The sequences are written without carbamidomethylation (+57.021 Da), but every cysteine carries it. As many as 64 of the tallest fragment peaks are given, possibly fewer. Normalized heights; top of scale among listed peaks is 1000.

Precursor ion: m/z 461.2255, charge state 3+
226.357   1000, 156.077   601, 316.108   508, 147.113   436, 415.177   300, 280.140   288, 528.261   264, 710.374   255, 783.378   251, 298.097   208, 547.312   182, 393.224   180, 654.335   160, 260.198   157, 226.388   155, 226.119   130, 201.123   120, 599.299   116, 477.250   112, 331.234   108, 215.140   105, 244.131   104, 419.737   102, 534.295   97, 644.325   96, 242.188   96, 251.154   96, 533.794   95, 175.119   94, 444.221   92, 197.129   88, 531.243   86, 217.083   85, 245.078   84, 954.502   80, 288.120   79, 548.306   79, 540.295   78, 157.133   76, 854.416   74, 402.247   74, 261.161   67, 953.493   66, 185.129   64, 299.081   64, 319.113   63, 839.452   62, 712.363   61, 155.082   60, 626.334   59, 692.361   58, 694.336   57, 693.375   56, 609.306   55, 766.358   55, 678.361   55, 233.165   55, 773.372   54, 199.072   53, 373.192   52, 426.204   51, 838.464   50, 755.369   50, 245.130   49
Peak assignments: 156.077 y1, 316.108 y2, 415.177 y3, 528.261 y4, 599.299 y5, 280.140 b3, 393.224 b4, 540.295 b5, 654.335 b6, 783.378 b7, 854.416 b8, 533.794 b10^2, 298.097 y2-H2O, 766.358 b7-NH3, 373.192 LVC internal, 534.295 b10^2 isotope
Suggested sequence: AAHIFNEALVCH
Confidence in the match: 0.99
Also possible: none in contention
Modifications: only the fixed ones; Elemental formula: C61H92N18O17S; Theoretical neutral mass: 1380.6609 Da; Precursor mass error: -4.5 ppm; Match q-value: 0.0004; Protein: Unconventional myosin-Ib (MYO1B, O43795); Residues: 603-614; Species: Homo sapiens

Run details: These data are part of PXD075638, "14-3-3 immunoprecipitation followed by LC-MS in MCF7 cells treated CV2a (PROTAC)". Species of origin: Homo sapiens. Sample details: strain: MCF7; material: cells; extract: pan-14-3-3 immunoprecipitation. The proteins had been digested by trypsin. The spectra come from Orbitrap Exploris 480, and fragmentation was by HCD.